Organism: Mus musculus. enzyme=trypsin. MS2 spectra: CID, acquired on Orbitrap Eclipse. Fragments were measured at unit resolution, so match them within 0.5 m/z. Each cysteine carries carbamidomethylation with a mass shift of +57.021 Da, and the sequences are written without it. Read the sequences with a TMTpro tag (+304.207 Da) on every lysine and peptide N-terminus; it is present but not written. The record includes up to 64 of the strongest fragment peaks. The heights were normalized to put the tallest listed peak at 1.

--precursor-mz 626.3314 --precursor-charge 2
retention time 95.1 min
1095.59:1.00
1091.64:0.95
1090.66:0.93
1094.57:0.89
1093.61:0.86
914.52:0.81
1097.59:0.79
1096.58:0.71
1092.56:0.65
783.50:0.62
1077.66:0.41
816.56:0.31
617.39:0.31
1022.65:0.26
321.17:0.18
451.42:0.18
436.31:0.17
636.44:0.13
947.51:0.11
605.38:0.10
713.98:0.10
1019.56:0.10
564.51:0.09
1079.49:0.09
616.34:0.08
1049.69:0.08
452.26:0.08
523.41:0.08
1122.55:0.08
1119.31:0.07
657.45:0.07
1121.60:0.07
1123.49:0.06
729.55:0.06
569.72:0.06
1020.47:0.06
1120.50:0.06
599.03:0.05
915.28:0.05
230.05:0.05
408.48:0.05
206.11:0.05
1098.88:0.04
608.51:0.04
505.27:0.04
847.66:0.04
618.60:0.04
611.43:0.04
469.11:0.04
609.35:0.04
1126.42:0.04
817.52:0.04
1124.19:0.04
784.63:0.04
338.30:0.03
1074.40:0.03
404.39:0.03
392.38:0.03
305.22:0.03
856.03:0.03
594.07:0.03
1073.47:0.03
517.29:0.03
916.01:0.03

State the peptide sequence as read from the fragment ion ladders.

A neutral mass of 1250.648 Da follows from the precursor at m/z 626.3314 with charge 2+.

Stepping through the y ions from the C-terminus, beginning from water plus a proton (19.018):
y2 338.30: +319.28 = maybe R + Y; order not shown
y4 616.34: +278.04 = maybe D + Y, or F + M, or M + M(+15.99); order not shown
y5 729.55: +113.21 = L/I
y6 816.56: +87.01 = S
Last y ion to whole peptide (MH+): 435.10 = M with the terminal +304.21

b series, reading in from the N-terminus, initial value a proton (1.007):
b1 436.31: +435.30 = M with the terminal +304.21
b2 523.41: +87.10 = S
b3 636.44: +113.03 = L/I
b4 783.50: +147.06 = F
b5 914.52: +131.02 = M
b6 1077.66: +163.14 = Y
Beyond the last b ion, up to the whole peptide (MH+, less water): 155.98 = R

Peptide: MSLFMYR | calculated mass: 1250.648 Da. Note that the steps do not separate L from I.

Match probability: 99%
Peak identities: y2-NH3 = 321.17 | y2 = 338.30 | b1 = 436.31 | b2-H2O = 505.27 | b2 = 523.41 | a3 = 608.51 | y4 = 616.34 | prec-H2O(2+) = 617.39 | b3 = 636.44 | y5 = 729.55 | b4 = 783.50 | b4 isotope = 784.63 | y6 = 816.56 | y6 isotope = 817.52 | b5 = 914.52 | a6 = 1049.69 | b6 = 1077.66